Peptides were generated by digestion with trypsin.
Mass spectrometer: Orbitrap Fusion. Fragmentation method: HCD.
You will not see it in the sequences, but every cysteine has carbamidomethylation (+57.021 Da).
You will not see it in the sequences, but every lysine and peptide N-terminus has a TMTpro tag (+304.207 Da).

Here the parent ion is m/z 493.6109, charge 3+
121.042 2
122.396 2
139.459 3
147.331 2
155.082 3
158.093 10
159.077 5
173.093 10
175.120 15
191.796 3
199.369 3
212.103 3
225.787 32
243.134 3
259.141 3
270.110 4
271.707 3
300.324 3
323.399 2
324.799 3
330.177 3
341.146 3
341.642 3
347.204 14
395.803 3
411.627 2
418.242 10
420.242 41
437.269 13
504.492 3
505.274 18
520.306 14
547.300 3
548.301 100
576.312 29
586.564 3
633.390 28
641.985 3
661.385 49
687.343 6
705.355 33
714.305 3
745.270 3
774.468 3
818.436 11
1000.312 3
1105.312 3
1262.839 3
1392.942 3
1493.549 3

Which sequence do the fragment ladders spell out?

Precursor m/z 493.6109, charge 3+, neutral mass 1477.811 Da.

y series, C-terminal residue first, counted from water plus a proton (19.018):
y1 175.120: +156.102 = R
y3 347.204: +172.084 = possibly A + T (order not shown)
y4 418.242: +71.038 = A
y5 505.274: +87.032 = S
y6 576.312: +71.038 = A
y7 705.355: +129.043 = E
y8 818.436: +113.081 = L/I
The gap from the last y ion to the whole peptide (MH+) is 660.38, which corresponds to an open gap

b series, read from the N-terminus, beginning at a proton (1.007):
b1 420.242: +419.235 = D with the terminal +304.21
b2 548.301: +128.059 = Q
b3 661.385: +113.084 = L/I
b4 774.468: +113.083 = L/I

Result: DQLLEASA[172.084 Da]R, incomplete where a mass is shown. Read L as L or I.

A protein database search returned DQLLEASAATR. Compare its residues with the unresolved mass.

AT accounts for the 172.084 gap (calc. 172.085).
Peptide mass: 1477.806 Da (calculated).

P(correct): 99%
Assigned peaks: 175.120 -> y1, 347.204 -> y3, 418.242 -> y4, 505.274 -> y5, 576.312 -> y6, 705.355 -> y7, 818.436 -> y8, 420.242 -> b1, 548.301 -> b2, 661.385 -> b3, 774.468 -> b4, 158.093 -> y1-NH3, 259.141 -> y2-NH3, 330.177 -> y3-NH3, 687.343 -> y7-H2O, 520.306 -> a2, 633.390 -> a3, 155.082 -> internal AT-H2O, 159.077 -> internal AS, 173.093 -> internal AT, 243.134 -> internal LE